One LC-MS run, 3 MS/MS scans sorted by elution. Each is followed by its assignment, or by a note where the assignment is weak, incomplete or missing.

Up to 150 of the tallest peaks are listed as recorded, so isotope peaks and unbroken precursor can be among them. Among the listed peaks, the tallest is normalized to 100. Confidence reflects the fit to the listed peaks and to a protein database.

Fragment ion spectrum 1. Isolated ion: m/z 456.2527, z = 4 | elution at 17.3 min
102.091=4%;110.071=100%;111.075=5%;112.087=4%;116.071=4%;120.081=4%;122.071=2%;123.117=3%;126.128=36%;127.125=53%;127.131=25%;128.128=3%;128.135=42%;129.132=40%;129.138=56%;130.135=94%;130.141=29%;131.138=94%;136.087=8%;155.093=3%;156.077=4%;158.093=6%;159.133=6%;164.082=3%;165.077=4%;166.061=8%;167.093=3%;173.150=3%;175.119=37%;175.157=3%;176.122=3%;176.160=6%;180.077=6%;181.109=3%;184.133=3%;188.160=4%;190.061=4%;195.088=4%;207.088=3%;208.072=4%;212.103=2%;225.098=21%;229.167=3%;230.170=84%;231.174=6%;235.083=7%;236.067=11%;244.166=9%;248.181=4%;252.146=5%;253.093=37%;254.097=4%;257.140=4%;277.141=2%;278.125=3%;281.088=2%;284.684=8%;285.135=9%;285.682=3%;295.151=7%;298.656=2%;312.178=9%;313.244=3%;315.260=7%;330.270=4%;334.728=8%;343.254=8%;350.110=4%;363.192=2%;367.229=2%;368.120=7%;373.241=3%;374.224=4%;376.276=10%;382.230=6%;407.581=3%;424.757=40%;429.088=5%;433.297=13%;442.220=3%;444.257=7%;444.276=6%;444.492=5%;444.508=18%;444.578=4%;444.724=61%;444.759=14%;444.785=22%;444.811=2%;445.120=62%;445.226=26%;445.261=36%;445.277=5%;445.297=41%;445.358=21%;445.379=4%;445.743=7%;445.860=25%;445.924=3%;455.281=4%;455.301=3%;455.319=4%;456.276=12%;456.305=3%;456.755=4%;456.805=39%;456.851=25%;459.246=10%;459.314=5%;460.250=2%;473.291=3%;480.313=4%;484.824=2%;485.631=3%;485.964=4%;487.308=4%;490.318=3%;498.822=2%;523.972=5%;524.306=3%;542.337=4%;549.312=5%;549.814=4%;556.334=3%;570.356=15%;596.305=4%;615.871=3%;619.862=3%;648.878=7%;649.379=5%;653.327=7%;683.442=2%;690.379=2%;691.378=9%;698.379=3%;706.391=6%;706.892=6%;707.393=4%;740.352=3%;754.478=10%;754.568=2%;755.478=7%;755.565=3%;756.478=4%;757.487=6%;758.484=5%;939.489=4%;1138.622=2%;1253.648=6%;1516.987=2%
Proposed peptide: DHDK(tmt)SK(tmt)GHFHR, 0.99
Precursor error: +0.9 ppm | Intensity explained: 50% | Cleavages seen: 8 of 10 | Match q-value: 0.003 | Source protein: Semenogelin-1 (SEMG1, P04279) | Location: 115-125
Peak annotations:
y1: 175.119
y2: 312.178
y3: 459.246
y4: 596.305
y4(2+): 298.656
y5: 653.327
y7(2+): 549.312
y8(3+): 485.631
y9(3+): 523.972
b2: 253.093
b3: 368.120
b4(2+): 363.192
y1-NH3: 158.093
y2-NH3: 295.151
y3-NH3: 442.220
b2-H2O: 235.083
b3-H2O: 350.110
a2: 225.098
H immonium: 110.071
R-NH3 immonium: 112.087
F immonium: 120.081
tag ion: 230.170
reporter ion: 126.128
reporter ion: 127.125
reporter ion: 127.131
reporter ion: 128.128
reporter ion: 128.135
reporter ion: 129.132
reporter ion: 129.138
reporter ion: 130.135
reporter ion: 130.141
reporter ion: 131.138
H immonium iso1: 111.075
y1 iso1: 176.122
tag ion iso1: 231.174
b2 iso1: 254.097
y3 iso1: 460.250
y8(3+) iso1: 485.964
y9(3+) iso1: 524.306
y7(2+) iso1: 549.814

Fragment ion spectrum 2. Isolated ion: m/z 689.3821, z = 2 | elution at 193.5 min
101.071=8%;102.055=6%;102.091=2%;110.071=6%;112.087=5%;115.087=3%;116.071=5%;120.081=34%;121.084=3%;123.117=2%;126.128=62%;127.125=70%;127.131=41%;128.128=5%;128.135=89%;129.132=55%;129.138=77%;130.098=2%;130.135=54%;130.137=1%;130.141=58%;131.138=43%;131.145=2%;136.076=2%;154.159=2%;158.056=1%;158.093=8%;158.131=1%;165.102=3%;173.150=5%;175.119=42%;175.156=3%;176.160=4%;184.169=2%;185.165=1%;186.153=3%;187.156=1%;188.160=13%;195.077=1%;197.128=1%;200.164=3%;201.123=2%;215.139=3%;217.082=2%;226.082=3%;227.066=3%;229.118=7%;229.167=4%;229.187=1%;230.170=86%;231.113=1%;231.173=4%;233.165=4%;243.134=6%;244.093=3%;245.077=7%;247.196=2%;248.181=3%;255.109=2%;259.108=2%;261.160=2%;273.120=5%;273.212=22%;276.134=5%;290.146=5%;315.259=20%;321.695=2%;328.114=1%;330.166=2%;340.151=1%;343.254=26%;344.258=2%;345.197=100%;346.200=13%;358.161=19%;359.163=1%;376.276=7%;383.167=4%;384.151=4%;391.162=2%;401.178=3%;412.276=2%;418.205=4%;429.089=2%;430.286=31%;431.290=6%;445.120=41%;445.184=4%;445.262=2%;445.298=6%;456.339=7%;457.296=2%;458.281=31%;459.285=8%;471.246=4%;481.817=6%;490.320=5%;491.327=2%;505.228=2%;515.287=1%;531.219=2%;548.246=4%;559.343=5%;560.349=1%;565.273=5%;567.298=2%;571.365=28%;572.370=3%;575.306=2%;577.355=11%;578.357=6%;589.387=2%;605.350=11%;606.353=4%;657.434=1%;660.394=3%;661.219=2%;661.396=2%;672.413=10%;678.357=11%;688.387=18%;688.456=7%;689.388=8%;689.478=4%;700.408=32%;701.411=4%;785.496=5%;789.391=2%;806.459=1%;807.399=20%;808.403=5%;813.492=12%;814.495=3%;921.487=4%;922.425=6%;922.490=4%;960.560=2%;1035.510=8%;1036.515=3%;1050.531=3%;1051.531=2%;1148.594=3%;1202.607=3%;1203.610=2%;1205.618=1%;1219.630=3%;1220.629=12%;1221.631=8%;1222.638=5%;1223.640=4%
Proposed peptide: (tmt)-IIDELFQDR, 0.99
Precursor error: -0.5 ppm | Intensity explained: 64% | Cleavages seen: 8 of 8 | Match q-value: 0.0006 | Source protein: Clusterin (CLU, P10909) | Location: 186-194
Peak annotations:
y1: 175.119
y2: 290.146
y3: 418.205
y4: 565.273
y5: 678.357
y6: 807.399
y7: 922.425
y8: 1035.510
b1: 343.254
b2: 456.339
b3: 571.365
b4: 700.408
b5: 813.492
b6: 960.560
y1-NH3: 158.093
y2-NH3: 273.120
y3-NH3: 401.178
y4-NH3: 548.246
y6-H2O: 789.391
a1: 315.259
a4: 672.413
a5: 785.496
internal IDE-H2O: 340.151
internal IDE: 358.161
internal FQD: 391.162
internal IDEL: 471.246
internal DELF: 505.228
Q immonium: 101.071
E immonium: 102.055
R-NH3 immonium: 112.087
F immonium: 120.081
tag ion: 230.170
reporter ion: 126.128
reporter ion: 127.125
reporter ion: 127.131
reporter ion: 128.128
reporter ion: 128.135
reporter ion: 129.132
reporter ion: 129.138
reporter ion: 130.135
reporter ion: 130.137
reporter ion: 130.141
reporter ion: 131.138
reporter ion: 131.145
F immonium iso1: 121.084
tag ion iso1: 231.173
b1 iso1: 344.258
internal IDE iso1: 359.163
b3 iso1: 572.370
b4 iso1: 701.411
y6 iso1: 808.403
b5 iso1: 814.495
y8 iso1: 1036.515

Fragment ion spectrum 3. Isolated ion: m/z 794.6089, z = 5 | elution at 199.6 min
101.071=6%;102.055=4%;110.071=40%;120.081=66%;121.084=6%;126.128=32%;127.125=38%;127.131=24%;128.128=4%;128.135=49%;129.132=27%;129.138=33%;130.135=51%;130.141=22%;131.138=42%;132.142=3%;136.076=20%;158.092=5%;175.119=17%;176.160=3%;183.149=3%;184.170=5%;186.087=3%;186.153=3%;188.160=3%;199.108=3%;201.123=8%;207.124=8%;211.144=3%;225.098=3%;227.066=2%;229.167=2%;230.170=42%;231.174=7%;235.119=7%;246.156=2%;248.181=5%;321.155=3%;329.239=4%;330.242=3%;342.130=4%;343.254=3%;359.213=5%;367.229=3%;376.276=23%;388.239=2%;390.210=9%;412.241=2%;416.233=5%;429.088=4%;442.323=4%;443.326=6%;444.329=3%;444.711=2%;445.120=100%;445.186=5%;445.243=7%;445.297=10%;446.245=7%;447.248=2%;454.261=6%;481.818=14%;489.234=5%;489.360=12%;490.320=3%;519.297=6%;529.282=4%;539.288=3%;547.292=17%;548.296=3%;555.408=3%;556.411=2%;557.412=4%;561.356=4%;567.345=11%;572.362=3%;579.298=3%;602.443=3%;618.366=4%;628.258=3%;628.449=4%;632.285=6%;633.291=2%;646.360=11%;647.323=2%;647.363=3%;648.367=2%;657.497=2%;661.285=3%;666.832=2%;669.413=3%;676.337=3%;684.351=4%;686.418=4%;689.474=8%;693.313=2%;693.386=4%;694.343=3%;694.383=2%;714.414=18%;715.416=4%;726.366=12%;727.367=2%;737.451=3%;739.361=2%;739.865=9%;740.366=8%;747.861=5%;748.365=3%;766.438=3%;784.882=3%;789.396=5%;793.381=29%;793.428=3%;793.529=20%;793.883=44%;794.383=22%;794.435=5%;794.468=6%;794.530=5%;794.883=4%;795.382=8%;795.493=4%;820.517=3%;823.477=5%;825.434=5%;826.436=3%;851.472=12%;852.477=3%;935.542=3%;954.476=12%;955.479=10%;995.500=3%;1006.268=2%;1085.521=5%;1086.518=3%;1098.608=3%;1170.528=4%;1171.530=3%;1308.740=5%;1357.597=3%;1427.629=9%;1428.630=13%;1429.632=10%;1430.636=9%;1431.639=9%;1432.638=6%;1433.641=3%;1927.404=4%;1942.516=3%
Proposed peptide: (tmt)-HSLFHPEDTGQVFQVSH(ox)SFPHPLYDMSLLK(tmt) picked at isotope +1, 0.40; alternatively (tmt)-HSLFHPEDTGQVFQVSHSFPH(ox)PLYDMSLLK(tmt) picked at isotope +1, 0.40; alternatively (tmt)-HSLFHPEDTGQVFQVSHSFP(ox)HPLYDMSLLK(tmt) picked at isotope +1, 0.15
The site of the modification is ambiguous.
Source protein: Prostate-specific antigen (KLK3, P07288) | Location: 78-107
Peak annotations for the first candidate:
y1: 376.276
y2: 489.360
y3: 602.443
y4: 689.474
y5: 820.517
y6: 935.542
y7: 1098.608
y9: 1308.740
b1: 367.229
b2: 454.261
b3: 567.345
b4: 714.414
b5: 851.472
b7(2+): 539.288
b9(2+): 647.323
b11(2+): 739.865
b12(2+): 789.396
y9-NH3(2+): 646.360
b10-H2O(2+): 666.832
a4: 686.418
a5: 823.477
internal PED: 342.130
internal PLYD: 489.234
internal PEDTGQ: 628.258
Q immonium: 101.071
E immonium: 102.055
H immonium: 110.071
F immonium: 120.081
Y immonium: 136.076
tag ion: 230.170
reporter ion: 126.128
reporter ion: 127.125
reporter ion: 127.131
reporter ion: 128.128
reporter ion: 128.135
reporter ion: 129.132
reporter ion: 129.138
reporter ion: 130.135
reporter ion: 130.141
reporter ion: 131.138
F immonium iso1: 121.084
reporter ion iso1: 132.142
tag ion iso1: 231.174
b4 iso1: 715.416
b11(2+) iso1: 740.366
b5 iso1: 852.477

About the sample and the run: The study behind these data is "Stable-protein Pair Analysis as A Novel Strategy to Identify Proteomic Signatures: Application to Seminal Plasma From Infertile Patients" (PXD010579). Sample from Homo sapiens. Conditions of this sample: material: seminal plasma. Enzyme: trypsin. Acquisition: HCD on LTQ Orbitrap Velos.